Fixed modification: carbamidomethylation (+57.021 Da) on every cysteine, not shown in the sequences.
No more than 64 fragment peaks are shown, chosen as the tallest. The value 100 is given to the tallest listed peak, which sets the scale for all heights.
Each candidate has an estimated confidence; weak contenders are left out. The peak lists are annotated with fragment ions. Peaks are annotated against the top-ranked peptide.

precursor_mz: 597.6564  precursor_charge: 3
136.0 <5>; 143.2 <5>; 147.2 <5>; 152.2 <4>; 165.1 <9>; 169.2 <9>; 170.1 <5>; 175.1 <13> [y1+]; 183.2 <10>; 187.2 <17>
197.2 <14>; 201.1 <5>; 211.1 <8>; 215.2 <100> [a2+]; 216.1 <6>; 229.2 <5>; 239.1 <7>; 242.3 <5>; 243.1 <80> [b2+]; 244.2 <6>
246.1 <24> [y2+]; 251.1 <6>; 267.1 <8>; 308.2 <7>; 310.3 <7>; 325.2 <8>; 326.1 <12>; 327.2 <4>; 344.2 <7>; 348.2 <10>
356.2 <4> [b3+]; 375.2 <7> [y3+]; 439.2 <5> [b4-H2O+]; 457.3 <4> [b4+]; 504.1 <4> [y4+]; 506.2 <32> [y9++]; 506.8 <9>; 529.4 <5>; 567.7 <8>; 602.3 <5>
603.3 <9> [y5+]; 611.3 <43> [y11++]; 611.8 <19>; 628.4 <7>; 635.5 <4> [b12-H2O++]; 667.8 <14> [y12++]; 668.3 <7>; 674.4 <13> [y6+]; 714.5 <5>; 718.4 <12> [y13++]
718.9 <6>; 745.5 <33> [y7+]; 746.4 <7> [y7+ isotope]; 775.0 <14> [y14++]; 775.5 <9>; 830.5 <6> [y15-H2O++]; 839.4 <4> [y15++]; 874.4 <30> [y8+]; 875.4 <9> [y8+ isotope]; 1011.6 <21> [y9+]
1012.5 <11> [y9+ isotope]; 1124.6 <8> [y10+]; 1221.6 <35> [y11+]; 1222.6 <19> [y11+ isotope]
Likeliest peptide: LELTLPLHEAAVEEAR (firm, 99%)
Molecular formula: C79H131N21O26
Error: -5.6 ppm
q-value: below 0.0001
Protein's organism: Prymnesium parvum
Precursor neutral mass: 1789.947 Da
Order taken from the database: none

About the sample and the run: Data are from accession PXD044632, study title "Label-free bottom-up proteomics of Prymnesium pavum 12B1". Sample organism: Prymnesium parvum. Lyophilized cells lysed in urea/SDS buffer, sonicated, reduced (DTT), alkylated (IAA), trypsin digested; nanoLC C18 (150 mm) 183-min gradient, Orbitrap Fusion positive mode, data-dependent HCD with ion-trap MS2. enzyme=trypsin. Acquired on Orbitrap Fusion with HCD. Low-resolution MS/MS; allow 0.5 m/z on fragment masses.